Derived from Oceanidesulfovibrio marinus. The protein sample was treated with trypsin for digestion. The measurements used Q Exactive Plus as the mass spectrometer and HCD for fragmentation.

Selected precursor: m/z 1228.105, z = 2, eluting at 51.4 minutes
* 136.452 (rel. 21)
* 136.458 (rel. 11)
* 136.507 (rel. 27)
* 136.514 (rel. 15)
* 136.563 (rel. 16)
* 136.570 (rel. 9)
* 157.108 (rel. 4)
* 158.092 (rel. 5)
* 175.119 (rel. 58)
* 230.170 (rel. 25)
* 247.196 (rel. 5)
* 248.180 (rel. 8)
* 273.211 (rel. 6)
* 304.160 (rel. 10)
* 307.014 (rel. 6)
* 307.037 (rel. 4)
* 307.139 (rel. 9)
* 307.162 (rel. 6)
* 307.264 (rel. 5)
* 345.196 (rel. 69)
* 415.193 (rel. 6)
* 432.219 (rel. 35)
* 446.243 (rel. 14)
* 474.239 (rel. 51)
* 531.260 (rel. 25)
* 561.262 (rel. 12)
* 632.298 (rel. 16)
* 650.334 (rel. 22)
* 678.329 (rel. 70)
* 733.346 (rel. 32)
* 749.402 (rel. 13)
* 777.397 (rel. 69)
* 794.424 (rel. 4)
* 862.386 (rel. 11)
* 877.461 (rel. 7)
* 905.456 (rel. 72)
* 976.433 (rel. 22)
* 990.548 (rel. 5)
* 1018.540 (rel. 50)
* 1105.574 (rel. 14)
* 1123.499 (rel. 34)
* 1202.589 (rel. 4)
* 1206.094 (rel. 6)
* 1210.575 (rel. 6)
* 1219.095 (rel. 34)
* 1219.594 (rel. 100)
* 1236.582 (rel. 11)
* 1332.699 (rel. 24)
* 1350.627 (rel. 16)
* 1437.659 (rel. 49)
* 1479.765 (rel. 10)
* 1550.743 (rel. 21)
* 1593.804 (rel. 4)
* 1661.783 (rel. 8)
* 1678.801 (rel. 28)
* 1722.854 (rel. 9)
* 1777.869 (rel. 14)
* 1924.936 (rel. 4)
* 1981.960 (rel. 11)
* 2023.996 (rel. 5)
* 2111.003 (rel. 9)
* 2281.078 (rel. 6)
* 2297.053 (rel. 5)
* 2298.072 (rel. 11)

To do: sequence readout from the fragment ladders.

The precursor's neutral mass is 2454.195 Da, given m/z 1228.105 and charge 2+.

The y-ion series, read from the C-terminus, with a start of 19.018 (water plus a proton):
y1 175.119: +156.101 = R
y2 304.160: +129.041 = E
y3 432.219: +128.059 = Q
y4 561.262: +129.043 = E
y5 632.298: +71.036 = A
y6 733.346: +101.048 = T
y7 862.386: +129.040 = E
y8 976.433: +114.047 = N
y9 1123.499: +147.066 = F
y10 1236.582: +113.083 = L/I
y11 1350.627: +114.045 = N
y12 1437.659: +87.032 = S
y13 1550.743: +113.084 = L/I
y14 1678.801: +128.058 = Q
y15 1777.869: +99.068 = V
y16 1924.936: +147.067 = F
y17 1981.960: +57.024 = G
y18 2111.003: +129.043 = E
Subtract the last y ion from the whole peptide (MH+): 344.20 = D with the terminal +229.16

b ions, from the N-terminus, starting at a proton (1.007):
b1 345.196: +344.189 = D with the terminal +229.16
b2 474.239: +129.043 = E
b3 531.260: +57.021 = G
b4 678.329: +147.069 = F
b5 777.397: +99.068 = V
b6 905.456: +128.059 = Q
b7 1018.540: +113.084 = L/I
b8 1105.574: +87.034 = S
b10 1332.699: +227.125 = tentatively A + R, or L/I + N, or Q + V, order unknown
b11 1479.765: +147.066 = F
b12 1593.804: +114.039 = N
b13 1722.854: +129.050 = E
b 2281.078: +558.224 = residues not identified by this step
Gap from the last b ion to MH+ - H2O: 156.11 = R

The match is the peptide (+229.16)-DEGFVQISNIFNETAEQER. Its calculated mass is 2454.187 Da. Note that the steps do not separate L from I.

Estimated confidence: confident, 99%
Interpreted peaks:
* 175.119 = y1+ +R
* 304.160 = y2+ +E
* 432.219 = y3+ +Q
* 561.262 = y4+ +E
* 632.298 = y5+ +A
* 733.346 = y6+ +T
* 862.386 = y7+ +E
* 976.433 = y8+ +N
* 1123.499 = y9+ +F
* 1236.582 = y10+ +I
* 1350.627 = y11+ +N
* 1437.659 = y12+ +S
* 1550.743 = y13+ +I
* 1678.801 = y14+ +Q
* 1777.869 = y15+ +V
* 1924.936 = y16+ +F
* 1981.960 = y17+ +G
* 2111.003 = y18+ +E
* 345.196 = b1+ +(+229.16)-D
* 474.239 = b2+ +E
* 531.260 = b3+ +G
* 678.329 = b4+ +F
* 777.397 = b5+ +V
* 905.456 = b6+ +Q
* 1018.540 = b7+ +I
* 1105.574 = b8+ +S
* 1332.699 = b10+ +NI
* 1479.765 = b11+ +F
* 1593.804 = b12+ +N
* 1722.854 = b13+ +E
* 2281.078 = b18+
* 157.108 = y1-H2O+
* 158.092 = y1-NH3+
* 415.193 = y3-NH3+
* 1661.783 = y14-NH3+
* 1202.589 = b9-NH3+
* 446.243 = a2+
* 650.334 = a4+
* 749.402 = a5+
* 877.461 = a6+
* 990.548 = a7+
* 1219.095 = precursor-H2O++
* 230.170 = cleaved tag